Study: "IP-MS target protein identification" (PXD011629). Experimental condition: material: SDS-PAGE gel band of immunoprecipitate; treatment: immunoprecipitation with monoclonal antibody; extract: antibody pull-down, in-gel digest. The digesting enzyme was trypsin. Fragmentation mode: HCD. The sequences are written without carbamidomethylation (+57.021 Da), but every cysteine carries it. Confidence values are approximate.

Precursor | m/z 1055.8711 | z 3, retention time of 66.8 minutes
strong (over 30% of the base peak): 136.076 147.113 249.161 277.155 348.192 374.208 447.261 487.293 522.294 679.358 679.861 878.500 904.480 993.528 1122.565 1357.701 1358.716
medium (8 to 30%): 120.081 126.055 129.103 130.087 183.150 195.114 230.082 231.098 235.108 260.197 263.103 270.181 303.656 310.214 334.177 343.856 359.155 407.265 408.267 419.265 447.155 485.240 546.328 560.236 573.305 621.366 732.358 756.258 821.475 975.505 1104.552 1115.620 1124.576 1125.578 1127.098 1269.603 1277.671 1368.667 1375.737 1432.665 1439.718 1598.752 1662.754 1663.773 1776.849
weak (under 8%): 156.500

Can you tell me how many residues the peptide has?
Length: 27 residues.

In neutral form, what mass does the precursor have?
Take the m/z, subtract 1.00728, multiply what remains by 3, and you get 3164.591 Da.

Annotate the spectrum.
* 147.113 = y1 +K
* 260.197 = y2 +L
* 407.265 = y3 +F
* 522.294 = y4 +D
* 621.366 = y5 +V
* 821.475 = y7 +SL
* 878.500 = y8 +G
* 993.528 = y9 +N[Deamidated]
* 1122.565 = y10 +E
* 1269.603 = y11 +M[Oxidation]
* 1432.665 = y12 +Y
* 1662.754 = y14 +TE
* 277.155 = b2 +LY
* 348.192 = b3 +A
* 447.261 = b4 +V
* 546.328 = b5 +V
* 904.480 = b8 +TQE
* 1277.671 = b11 +PIY
* 129.103 = y1-H2O
* 130.087 = y1-NH3
* 975.505 = y9-H2O
* 1104.552 = y10-H2O
* 1368.667 = y12-CH4SO
* 1598.752 = y14-CH4SO
* 249.161 = a2
* 419.265 = a4
* 231.098 = int. TE
* 235.108 = int. YA
* 263.103 = int. DF
* 270.181 = int. AVV
* 334.177 = int. YAV
* 359.155 = int. TQE
* 374.208 = int. PIY
* 487.293 = int. PIYI
* 120.081 = immonium F
* 136.076 = immonium Y

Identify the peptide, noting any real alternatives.
LYAVVTQEPIYIITEYM[Oxidation]EN[Deamidated]GSLVDFLK
Posterior probability: 99%